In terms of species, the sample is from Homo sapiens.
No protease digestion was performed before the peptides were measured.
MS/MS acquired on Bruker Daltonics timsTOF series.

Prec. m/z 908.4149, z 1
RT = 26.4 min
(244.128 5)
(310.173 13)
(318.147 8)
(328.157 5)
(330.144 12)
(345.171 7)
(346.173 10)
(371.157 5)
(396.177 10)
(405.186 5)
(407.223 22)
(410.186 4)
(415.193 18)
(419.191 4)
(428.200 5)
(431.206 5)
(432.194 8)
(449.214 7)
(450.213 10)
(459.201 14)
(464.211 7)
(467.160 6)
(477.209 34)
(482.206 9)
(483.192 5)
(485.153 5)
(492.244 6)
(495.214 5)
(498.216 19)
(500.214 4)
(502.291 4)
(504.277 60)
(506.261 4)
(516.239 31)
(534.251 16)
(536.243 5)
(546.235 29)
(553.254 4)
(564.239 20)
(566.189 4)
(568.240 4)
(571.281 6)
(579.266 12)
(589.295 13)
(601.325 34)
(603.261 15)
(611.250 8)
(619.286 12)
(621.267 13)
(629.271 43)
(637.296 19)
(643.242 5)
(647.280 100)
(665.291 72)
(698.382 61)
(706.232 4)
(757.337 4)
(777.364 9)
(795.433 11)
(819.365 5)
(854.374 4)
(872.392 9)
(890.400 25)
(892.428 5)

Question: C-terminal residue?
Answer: Alanine (A)

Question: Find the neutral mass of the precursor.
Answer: 907.408 Da; that is (m/z − 1.00728) times 1.

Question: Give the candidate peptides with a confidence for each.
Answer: MPTFSTPGA [very high, 99%]

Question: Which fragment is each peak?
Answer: y3 at 244.128, int. PTF-H2O at 328.157, b3 at 330.144, y4 at 345.171, int. PTF at 346.173, y5 at 432.194, a4 at 449.214, b4-H2O at 459.201, b4 at 477.209, int. PTFST at 534.251, a5 at 536.243, b5-H2O at 546.235, b5 at 564.239, y6 at 579.266, a6 at 637.296, b6-H2O at 647.280, b6 at 665.291, y8 at 777.364, b8 at 819.365, precursor-H2O at 890.400

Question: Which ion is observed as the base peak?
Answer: At m/z 647.280 the ion is b6-H2O, which denotes the first 6 residues (MPTFST), charge 1+ after loss of water.

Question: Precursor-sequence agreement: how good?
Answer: The mass error is -3.7 ppm, as the calculated m/z is 908.4182.

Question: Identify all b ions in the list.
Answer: b3, b4, b5, b6 and b8.